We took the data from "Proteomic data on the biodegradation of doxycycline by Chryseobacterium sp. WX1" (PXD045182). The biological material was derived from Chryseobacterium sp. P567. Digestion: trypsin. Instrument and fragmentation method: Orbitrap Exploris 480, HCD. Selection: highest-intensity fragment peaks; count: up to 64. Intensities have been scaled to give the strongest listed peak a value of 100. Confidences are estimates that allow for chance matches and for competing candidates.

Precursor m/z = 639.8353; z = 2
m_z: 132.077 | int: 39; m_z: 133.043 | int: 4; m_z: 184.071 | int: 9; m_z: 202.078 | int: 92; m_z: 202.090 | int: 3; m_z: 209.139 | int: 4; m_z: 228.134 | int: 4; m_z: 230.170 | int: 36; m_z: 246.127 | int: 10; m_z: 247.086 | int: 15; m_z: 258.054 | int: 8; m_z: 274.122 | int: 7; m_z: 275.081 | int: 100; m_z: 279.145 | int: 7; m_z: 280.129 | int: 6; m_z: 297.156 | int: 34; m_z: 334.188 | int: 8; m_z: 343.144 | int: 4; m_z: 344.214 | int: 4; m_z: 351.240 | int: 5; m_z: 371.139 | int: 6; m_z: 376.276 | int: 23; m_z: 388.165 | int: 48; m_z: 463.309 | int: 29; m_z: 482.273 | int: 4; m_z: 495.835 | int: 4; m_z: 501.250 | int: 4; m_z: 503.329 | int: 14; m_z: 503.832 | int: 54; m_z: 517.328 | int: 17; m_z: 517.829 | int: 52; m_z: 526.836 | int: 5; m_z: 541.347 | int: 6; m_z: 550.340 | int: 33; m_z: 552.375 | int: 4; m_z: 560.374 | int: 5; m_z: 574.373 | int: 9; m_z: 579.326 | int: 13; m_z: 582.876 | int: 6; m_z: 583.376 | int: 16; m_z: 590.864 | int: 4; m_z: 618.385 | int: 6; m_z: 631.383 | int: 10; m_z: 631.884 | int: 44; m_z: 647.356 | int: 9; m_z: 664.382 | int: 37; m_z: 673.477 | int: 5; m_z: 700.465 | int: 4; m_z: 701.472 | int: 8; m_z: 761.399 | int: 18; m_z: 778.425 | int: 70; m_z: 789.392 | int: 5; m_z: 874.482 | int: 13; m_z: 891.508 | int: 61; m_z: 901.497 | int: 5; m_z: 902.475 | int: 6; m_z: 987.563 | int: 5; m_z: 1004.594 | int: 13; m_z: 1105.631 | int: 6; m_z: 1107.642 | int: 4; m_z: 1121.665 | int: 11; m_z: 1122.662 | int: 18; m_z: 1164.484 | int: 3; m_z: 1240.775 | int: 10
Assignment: NC(cam)ILNNSSK(tmt) (prob. 0.99)
Formula: C49[13C]4H92N15[15N]O18S; Monoisotopic mass: 1277.6601 Da; Stretches of unproven order: N1-C2
Annotation:
133.043	C(cam) immonium
228.134	int. LN
230.170	whole tag
246.127	int. C(cam)I-28
247.086	a2
258.054	b2-17
274.122	int. C(cam)I
275.081	b2
371.139	b3-17
376.276	y1
388.165	b3
463.309	y2
501.250	b4
550.340	y3
647.356	y4-17
664.382	y4
761.399	y5-17
778.425	y5
874.482	y6-17
891.508	y6
987.563	y7-17
1004.594	y7